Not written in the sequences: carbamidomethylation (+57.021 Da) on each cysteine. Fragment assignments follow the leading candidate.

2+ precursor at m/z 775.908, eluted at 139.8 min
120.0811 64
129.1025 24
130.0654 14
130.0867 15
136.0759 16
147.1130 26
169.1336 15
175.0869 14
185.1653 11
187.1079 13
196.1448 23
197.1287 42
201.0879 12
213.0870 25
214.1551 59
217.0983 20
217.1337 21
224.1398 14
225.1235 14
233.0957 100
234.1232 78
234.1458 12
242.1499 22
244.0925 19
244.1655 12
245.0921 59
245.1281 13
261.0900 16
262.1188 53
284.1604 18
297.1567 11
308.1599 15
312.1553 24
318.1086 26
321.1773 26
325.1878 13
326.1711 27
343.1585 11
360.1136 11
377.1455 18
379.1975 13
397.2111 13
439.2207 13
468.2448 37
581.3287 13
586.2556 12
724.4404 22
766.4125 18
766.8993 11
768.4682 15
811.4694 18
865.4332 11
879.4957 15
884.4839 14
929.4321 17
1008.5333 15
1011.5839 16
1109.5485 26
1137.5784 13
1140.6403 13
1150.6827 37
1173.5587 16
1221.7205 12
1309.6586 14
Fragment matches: 147.1130 -> y1, 234.1458 -> y2, 321.1773 -> y3, 468.2448 -> y4, 581.3287 -> y5, 766.4125 -> y7, 879.4957 -> y8, 1008.5333 -> y9, 1137.5784 -> y10, 1309.6586 -> y12, 242.1499 -> b2, 129.1025 -> y1-18, 130.0867 -> y1-17, 224.1398 -> b2-18, 225.1235 -> b2-17, 325.1878 -> b3-18, 326.1711 -> b3-17, 397.2111 -> b4-17, 214.1551 -> a2, 766.8993 -> prec-18(2+), 120.0811 -> imm(F)
Matches: {"QLTAEELNAIFSSK": "99%"}
Modifications: none
Calculated monoisotopic mass: 1549.7988 Da
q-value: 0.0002
Order not shown by the fragments: Q1-L2, T3-A4, N8-A9
Likely co-fragmented peptide: NFDPFTELM(+15.99)YEK (2+), giving 262.1188 -> b2, 377.1455 -> b3, 439.2207 -> y3, 586.2556 -> y4, 929.4321 -> y7

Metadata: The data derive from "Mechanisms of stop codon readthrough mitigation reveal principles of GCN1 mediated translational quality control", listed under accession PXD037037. The study's record names Caenorhabditis elegans and Homo sapiens. The protease here was trypsin. Measured on Q Exactive HF (HCD).